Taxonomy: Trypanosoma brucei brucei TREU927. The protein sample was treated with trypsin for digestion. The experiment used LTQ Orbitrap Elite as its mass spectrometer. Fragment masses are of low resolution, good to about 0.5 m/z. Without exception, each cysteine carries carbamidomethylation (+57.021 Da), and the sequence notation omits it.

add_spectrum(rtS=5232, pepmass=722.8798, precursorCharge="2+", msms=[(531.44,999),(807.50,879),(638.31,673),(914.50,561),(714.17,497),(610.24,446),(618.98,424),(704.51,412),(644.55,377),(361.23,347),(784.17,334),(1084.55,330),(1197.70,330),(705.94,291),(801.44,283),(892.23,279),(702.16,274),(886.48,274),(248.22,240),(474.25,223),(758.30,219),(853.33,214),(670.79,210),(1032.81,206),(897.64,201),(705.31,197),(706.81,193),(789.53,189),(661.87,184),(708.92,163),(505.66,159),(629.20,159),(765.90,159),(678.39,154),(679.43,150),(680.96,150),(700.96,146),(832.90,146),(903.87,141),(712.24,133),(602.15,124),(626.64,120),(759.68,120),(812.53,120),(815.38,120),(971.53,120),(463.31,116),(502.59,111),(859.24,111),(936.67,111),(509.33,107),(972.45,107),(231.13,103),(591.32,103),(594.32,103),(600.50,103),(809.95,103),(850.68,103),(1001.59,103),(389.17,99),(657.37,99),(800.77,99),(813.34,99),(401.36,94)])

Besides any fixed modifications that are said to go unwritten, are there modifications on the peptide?
Yes, it bears cyclisation to pyroglutamate on the N-terminus.

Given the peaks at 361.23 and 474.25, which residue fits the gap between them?
Gap of 113.02 observed, consistent with residue mass 113.08 for leucine or isoleucine (L/I).

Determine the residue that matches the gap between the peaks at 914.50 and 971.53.
A gap of 57.03 fits glycine (G), residue mass 57.02.

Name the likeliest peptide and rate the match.
(-17.03)-QPWNEYIGLLTK
Reliability: 99%
Also possible: none found

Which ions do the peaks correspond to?
531.44 = y5; 807.50 = y7; 638.31 = b5; 914.50 = b7; 714.17 = parent-H2O^2+; 618.98 = y10^2+; 644.55 = y6; 361.23 = y3; 1084.55 = b9; 1197.70 = b10; 801.44 = b6; 886.48 = a7; 248.22 = y2; 474.25 = y4; 789.53 = y7-H2O; 971.53 = b8; 936.67 = y8; 509.33 = b4

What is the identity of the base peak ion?
Ion: y5. m/z: 531.44. Corresponds to the last 5 residues (GLLTK), charge 1+.

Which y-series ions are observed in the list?
y2, y3, y4, y5, y6, y7, y8 and y10.

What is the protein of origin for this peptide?
Mitochondrial ribosomal protein S18 (Tb10.6k15.3900, Q38AS2), residues 21 to 32.

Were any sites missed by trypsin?
None present.